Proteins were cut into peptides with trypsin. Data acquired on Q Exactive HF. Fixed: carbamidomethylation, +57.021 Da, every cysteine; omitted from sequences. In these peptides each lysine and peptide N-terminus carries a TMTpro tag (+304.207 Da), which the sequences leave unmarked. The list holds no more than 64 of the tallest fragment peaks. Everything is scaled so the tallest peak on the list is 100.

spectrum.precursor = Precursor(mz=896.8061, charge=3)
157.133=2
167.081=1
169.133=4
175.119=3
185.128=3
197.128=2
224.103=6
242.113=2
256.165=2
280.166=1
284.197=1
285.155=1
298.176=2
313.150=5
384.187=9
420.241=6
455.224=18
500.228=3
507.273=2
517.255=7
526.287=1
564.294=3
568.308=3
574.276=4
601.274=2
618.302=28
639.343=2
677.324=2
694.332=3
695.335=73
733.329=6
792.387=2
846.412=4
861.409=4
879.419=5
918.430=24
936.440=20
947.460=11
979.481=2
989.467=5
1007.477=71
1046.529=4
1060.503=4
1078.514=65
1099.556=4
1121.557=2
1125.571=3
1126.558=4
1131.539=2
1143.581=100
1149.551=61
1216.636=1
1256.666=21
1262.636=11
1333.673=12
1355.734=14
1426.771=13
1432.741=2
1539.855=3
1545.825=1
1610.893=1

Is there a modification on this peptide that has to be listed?
Yes, specifically deamidation on N1.

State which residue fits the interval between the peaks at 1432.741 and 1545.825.
The difference is 113.084, which corresponds to leucine or isoleucine (L/I), residue mass 113.084.

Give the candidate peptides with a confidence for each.
N[+0.9840]SGMPSGAAAIAVLPVTLDTPMNR
How sure: 0.99
Other candidates: none in contention

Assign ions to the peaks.
AI-28 internal	157.13
PV-28 internal	169.13
y(1)	175.12
AI internal	185.13
PV internal	197.13
PSG-18 internal	224.10
PSG internal	242.11
AAI internal	256.17
PVT-18 internal	280.17
IAV internal	284.20
PVT internal	298.18
PSGA internal	313.15
PSGAA internal	384.19
b(1)	420.24
PSGAAA internal	455.22
y(4)-17	500.23
b(2)	507.27
y(4)	517.26
PVTLD internal	526.29
b(3)	564.29
y(5)-17	601.27
y(5)	618.30
b(4)-18	677.32
b(4)	695.34
y(6)	733.33
b(5)	792.39
y(7)	846.41
b(6)-18	861.41
b(6)	879.42
b(7)-18	918.43
b(7)	936.44
y(8)	947.46
a(8)	979.48
b(8)-18	989.47
b(8)	1007.48
y(9)	1046.53
b(9)-18	1060.50
b(9)	1078.51
a(10)	1121.56
y(10)-18	1125.57
y(10)-17	1126.56
b(10)-18	1131.54
y(10)	1143.58
b(10)	1149.55
y(11)	1256.67
b(11)	1262.64
b(12)	1333.67
y(12)	1355.73
y(13)	1426.77
b(13)	1432.74
y(14)	1539.86
b(14)	1545.83
y(15)	1610.89

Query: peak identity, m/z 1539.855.
The peak at m/z 1539.855 is the ion y(14), which here means the last 14 residues (IAVLPVTLDTPMNR), charge 1+.